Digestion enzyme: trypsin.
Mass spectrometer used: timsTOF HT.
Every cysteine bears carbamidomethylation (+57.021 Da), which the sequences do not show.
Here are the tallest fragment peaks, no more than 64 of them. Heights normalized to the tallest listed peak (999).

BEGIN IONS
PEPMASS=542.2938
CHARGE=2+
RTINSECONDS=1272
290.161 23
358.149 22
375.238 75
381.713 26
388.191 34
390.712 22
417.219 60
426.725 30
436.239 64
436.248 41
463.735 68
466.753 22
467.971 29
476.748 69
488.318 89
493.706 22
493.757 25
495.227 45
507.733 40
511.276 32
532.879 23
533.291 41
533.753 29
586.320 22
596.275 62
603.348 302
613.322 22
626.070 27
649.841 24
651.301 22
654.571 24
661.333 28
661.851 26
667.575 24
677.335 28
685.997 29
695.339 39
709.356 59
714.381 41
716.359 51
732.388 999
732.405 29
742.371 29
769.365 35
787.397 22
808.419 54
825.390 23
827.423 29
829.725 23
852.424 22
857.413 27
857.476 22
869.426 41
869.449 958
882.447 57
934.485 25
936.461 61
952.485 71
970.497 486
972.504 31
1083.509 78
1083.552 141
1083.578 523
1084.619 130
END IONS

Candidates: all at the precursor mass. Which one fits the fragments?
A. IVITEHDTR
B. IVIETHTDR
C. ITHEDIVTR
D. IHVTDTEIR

Choose C, ITHEDIVTR.

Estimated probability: 99%
Ion assignments: 375.238 [y3] | 476.748 [y8-H2O++] | 488.318 [y4] | 533.291 [precursor-H2O++] | 586.320 [y5-NH3] | 596.275 [b5] | 603.348 [y5] | 709.356 [b6] | 714.381 [y6-H2O] | 732.388 [y6] | 808.419 [b7] | 852.424 [y7-NH3] | 869.449 [y7] | 952.485 [y8-H2O] | 970.497 [y8] | 1083.578 [precursor]